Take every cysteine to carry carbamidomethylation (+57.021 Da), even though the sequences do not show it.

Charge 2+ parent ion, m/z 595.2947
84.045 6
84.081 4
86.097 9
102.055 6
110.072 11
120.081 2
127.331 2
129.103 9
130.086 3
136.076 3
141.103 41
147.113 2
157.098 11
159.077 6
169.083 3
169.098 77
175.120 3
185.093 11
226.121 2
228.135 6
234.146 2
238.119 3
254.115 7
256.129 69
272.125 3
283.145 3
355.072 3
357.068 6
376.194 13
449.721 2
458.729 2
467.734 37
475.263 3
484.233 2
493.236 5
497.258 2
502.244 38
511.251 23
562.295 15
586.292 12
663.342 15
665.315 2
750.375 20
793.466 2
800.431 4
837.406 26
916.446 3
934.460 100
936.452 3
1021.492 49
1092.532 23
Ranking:
1) PASPSSTSVGGSR - 99%
Matched intensity: 88%; Backbone bonds with an ion: 10 of 12; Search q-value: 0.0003; Order taken from the database: G10-S12
Fragment matches:
84.045 6 unknown
84.081 4 unknown
86.097 9 unknown
102.055 6 unknown
110.072 11 unknown
120.081 2 unknown
127.331 2 unknown
129.103 9 int VG-CO
130.086 3 unknown
136.076 3 unknown
141.103 41 a2
147.113 2 unknown
157.098 11 int VG
159.077 6 int AS
169.083 3 unknown
169.098 77 b2
175.120 3 y1
185.093 11 int SP
226.121 2 unknown
228.135 6 a3
234.146 2 unknown
238.119 3 b3-H2O
254.115 7 int SPS-H2O
256.129 69 b3
272.125 3 int SPS
283.145 3 unknown
355.072 3 unknown
357.068 6 unknown
376.194 13 y4
449.721 2 unknown
458.729 2 y10-H2O^2
467.734 37 y10^2
475.263 3 y5
484.233 2 unknown
493.236 5 unknown
497.258 2 unknown
502.244 38 y11-H2O^2
511.251 23 y11^2
562.295 15 y6
586.292 12 prec-H2O^2
663.342 15 y7
665.315 2 unknown
750.375 20 y8
793.466 2 unknown
800.431 4 unknown
837.406 26 y9
916.446 3 y10-H2O
934.460 100 y10
936.452 3 unknown
1021.492 49 y11
1092.532 23 y12

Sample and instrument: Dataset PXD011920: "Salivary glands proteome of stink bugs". Comparative proteomics of salivary glands from two phytophagous stink bugs, the invasive brown marmorated stink bug and the native southern green stink bug, to characterise salivary proteins potentially involved in plant-insect interactions. Salivary glands were dissected from mature females of each species and analysed by LC-MS/MS. Recorded for this sample: material: salivary glands (mature females); extract: soluble protein, trypsin digest. Protease for the digest: trypsin. Measured on Q Exactive Plus.